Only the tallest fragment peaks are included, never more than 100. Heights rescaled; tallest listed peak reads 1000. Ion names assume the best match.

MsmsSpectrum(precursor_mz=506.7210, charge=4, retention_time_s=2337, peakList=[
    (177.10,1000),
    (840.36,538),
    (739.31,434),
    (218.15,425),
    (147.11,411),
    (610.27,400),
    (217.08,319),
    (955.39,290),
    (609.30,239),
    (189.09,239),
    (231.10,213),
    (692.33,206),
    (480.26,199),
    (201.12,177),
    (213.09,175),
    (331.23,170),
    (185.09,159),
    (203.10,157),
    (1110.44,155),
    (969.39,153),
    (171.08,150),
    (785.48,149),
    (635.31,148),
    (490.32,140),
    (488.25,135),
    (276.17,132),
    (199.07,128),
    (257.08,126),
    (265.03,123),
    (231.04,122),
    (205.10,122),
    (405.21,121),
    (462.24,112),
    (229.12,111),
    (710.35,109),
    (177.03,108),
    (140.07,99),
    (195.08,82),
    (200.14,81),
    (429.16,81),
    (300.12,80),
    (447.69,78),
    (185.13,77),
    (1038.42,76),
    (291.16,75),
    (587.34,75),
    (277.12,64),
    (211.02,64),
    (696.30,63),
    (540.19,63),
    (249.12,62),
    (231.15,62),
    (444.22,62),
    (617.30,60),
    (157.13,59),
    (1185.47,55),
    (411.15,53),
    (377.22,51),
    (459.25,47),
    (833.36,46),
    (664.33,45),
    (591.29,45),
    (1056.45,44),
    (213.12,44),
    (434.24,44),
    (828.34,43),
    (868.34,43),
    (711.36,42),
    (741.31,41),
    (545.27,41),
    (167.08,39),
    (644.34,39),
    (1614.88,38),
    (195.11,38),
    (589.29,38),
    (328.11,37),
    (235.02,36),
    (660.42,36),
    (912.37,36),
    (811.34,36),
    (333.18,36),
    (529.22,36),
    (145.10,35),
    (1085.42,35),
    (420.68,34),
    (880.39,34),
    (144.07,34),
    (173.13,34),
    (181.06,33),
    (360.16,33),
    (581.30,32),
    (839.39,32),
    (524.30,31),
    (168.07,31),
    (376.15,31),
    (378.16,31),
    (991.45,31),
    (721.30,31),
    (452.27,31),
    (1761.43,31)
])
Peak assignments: 147.11 y1 | 218.15 y2 | 331.23 y3 | 739.31 y4 | 868.34 y5 | 969.39 y6 | 1185.47 y8 | 205.10 b2 | 480.26 b4 | 609.30 b5 | 710.35 b6 | 839.39 b7 | 200.14 y2-H2O | 201.12 y2-NH3 | 721.30 y4-H2O | 462.24 b4-H2O | 591.29 b5-H2O | 692.33 b6-H2O | 177.10 a2 | 452.27 a4 | 360.16 int FET-H2O | 378.16 int FET | 405.21 int KFE
Match: GFKFETETDTEC(+305.07)IAK
P(correct): 0.90
Lower-ranked matches: none close
Monoisotopic mass: 2022.8551 Da
Error: -0.1 ppm
Bond coverage: 11 of 14
From protein: glutamine--fructose-6-phosphate transaminase (isomerizing) (SMACR_00314, A0A8S9A5X9)
Position in protein: 132-146
Species: Sordaria macrospora
Precursor neutral mass: 2022.855 Da
Order not fixed by the main ion series: G1-F2, K3-F4, T8-D9

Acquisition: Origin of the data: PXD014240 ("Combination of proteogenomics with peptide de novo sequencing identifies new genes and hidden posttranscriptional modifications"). Organism(s): Sordaria macrospora. Digest: trypsin.